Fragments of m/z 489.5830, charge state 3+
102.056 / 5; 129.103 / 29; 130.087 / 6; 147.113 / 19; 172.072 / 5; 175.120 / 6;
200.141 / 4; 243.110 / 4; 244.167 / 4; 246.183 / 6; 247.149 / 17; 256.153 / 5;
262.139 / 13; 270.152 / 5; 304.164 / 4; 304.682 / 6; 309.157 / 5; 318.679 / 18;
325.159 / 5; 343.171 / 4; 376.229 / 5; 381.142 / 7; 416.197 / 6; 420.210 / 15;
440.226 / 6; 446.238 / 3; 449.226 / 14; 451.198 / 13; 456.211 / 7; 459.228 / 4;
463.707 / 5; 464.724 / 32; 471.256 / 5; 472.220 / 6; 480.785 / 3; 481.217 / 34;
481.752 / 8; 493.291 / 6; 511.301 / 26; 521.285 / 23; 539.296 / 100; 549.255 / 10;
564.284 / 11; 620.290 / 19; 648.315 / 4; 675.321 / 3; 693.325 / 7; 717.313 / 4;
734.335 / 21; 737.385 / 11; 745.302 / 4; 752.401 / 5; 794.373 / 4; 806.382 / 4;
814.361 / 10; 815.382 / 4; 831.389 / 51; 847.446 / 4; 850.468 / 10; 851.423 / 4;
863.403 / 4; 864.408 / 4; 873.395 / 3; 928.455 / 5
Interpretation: EGRPVPPNAESGEK
Certainty: secure, 99%
Elemental formula: C61H99N19O23
Theoretical neutral mass: 1465.7161 Da
Error: +7.5 ppm
Matched intensity: 60%
Cleavages seen: 9 of 13
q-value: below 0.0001
From protein: Membrane protein, putative (DVU_0027, Q72G34)
Residues: 238-251
Interpreted peaks: a1+ 102.056, y1-H2O+ 129.103, y1-NH3+ 130.087, y1+ 147.113, b5++ 270.152, internal-PPN 309.157, b6++ 318.679, b3+ 343.171, y8++ 416.197, y4+ 420.210, b4+ 440.226, y9-NH3++ 456.211, y9++ 464.724, a5+ 511.301, b5-H2O+ 521.285, b5+ 539.296, y5+ 549.255, y6+ 620.290, y7-NH3+ 717.313, y7+ 734.335, y8-NH3+ 814.361, y8+ 831.389, b8+ 847.446
Likely co-fragmented peptide: QGTEIM(ox)ER/2 at m/z 490.23, with y1+ 175.120, y2+ 304.164, y3+ 451.198, y4+ 564.284, y5+ 693.325, y6+ 794.373

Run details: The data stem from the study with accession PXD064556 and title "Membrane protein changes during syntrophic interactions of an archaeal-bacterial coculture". Species listed for the study: Nitratidesulfovibrio vulgaris str. Hildenborough and Methanococcus maripaludis S2. Sample conditions: material: whole cells; medium: CCMA medium, anaerobic, 37 °C; time: stationary phase. The sample was digested using trypsin. Acquired on Orbitrap Exploris 480 with HCD.